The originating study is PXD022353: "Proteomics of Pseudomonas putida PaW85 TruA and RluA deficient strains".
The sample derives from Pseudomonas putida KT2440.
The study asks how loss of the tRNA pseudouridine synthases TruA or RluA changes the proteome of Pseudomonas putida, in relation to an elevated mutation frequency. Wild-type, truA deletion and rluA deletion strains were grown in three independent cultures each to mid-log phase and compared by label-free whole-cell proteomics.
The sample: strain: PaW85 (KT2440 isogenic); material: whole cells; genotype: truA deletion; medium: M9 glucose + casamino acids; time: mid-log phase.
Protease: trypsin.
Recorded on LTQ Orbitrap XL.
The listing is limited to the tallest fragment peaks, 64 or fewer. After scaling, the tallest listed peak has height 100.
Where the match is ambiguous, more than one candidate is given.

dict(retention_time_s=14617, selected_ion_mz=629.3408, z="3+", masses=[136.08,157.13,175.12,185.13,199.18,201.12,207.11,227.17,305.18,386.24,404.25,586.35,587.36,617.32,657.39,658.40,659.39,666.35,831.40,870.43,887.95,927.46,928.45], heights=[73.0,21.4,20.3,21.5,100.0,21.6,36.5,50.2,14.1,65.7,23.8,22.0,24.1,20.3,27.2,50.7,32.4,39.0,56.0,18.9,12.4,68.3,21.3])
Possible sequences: {"LIVNTTFGLGGFFDVGTK": "strong"}
Mods: none; Chemical formula: C89H136N20O25; Calculated mass: 1884.9985 Da; Precursor mass error: +1.1 ppm; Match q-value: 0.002; Source protein: VacJ lipoprotein (vacJ, Q88KX6); Position in protein: 108-125; Organism: Pseudomonas putida
Explained peaks: 199.18 is a(2), 227.17 is b(2), 305.18 is y(3), 386.24 is y(4)-H2O, 404.25 is y(4), 666.35 is y(6), 870.43 is y(8), 927.46 is y(9)